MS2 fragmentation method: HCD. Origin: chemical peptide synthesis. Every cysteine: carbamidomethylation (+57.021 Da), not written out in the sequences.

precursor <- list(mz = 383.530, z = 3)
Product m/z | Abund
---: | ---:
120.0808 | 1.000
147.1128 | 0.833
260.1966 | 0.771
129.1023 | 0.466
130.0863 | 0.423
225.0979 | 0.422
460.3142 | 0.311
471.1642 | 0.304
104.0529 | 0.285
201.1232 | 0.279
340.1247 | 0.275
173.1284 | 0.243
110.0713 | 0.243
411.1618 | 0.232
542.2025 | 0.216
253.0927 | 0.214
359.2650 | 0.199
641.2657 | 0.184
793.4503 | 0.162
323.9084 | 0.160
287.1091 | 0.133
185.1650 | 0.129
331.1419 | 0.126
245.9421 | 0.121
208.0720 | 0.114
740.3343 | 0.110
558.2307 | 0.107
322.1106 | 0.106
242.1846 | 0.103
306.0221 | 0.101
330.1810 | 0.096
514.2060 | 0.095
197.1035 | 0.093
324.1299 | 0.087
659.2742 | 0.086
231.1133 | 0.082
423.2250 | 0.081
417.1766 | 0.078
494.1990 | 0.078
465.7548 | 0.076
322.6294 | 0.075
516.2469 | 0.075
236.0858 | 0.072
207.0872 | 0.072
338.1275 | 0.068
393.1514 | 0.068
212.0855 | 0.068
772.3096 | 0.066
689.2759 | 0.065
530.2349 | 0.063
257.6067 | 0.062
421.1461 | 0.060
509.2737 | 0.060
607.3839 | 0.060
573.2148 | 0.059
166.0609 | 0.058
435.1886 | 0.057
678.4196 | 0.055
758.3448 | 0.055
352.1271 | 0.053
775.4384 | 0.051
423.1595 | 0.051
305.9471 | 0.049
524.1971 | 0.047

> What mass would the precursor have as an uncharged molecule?
Computed: 1147.568 Da. Method: (m/z − 1.00728) × 3.

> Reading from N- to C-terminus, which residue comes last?
It is lysine (K).

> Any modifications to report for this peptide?
No, none.

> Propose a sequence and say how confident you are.
1. MSHDAFTVIK 99%

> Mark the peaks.
104.0529	M immonium
110.0713	H immonium
120.0808	F immonium
129.1023	y1-H2O
130.0863	y1-NH3
147.1128	y1
173.1284	int(TV-CO)
197.1035	int(SH-CO)
201.1232	int(TV)
207.0872	int(SH-H2O)
225.0979	int(SH)
236.0858	b4++
242.1846	y2-H2O
253.0927	int(HD)
260.1966	y2
324.1299	int(HDA)
338.1275	b3-H2O
340.1247	int(SHD)
359.2650	y3
411.1618	int(SHDA)
435.1886	int(DAFT)
460.3142	y4
465.7548	y8++
471.1642	b4
509.2737	y9++
514.2060	a5
524.1971	b5-H2O
542.2025	b5
607.3839	y5
678.4196	y6
689.2759	b6
772.3096	b7-H2O
775.4384	y7-H2O
793.4503	y7

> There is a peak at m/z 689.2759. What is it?
Identity of m/z 689.2759: b6 - the first 6 residues (MSHDAF), charge 1+.

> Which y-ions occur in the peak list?
y1, y2, y3, y4, y5, y6, y7, y8 and y9.

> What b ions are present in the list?
b4, b5 and b6.